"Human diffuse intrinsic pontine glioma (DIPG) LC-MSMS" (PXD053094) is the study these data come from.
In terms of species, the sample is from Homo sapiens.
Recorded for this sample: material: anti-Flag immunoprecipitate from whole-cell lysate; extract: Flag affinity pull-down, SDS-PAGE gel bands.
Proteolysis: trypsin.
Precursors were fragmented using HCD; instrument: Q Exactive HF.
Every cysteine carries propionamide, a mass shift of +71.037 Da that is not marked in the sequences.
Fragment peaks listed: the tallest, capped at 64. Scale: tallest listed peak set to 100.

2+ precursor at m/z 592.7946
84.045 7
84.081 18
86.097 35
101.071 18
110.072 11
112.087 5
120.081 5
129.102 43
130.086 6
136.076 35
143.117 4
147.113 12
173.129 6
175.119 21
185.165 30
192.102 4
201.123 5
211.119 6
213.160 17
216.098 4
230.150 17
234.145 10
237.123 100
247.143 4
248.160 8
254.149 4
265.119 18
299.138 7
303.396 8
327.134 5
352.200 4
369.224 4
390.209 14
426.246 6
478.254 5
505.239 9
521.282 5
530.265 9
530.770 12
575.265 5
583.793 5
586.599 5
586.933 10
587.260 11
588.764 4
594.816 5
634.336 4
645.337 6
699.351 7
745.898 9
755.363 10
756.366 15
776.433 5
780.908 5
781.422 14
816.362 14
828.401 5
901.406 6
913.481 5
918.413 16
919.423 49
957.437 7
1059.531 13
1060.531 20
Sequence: AREESWGPPR (strong, 90%)
PTMs: none
Chemical formula: C51H77N17O16
Theoretical neutral mass: 1183.5734 Da
Precursor error: +1.0 ppm
Explained intensity: 11%
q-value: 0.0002
Organism: Homo sapiens
Precursor neutral mass: 1183.575 Da
Annotated peaks: 175.119: y1; 816.362: b7; 957.437: y8; 84.045: imm(E-H2O); 699.351: y6; 211.119: b2-NH3; 426.246: y4; 583.793: precursor-H2O^2+; 112.087: imm(R-NH3); 828.401: y7; 369.224: y3; 352.200: y3-NH3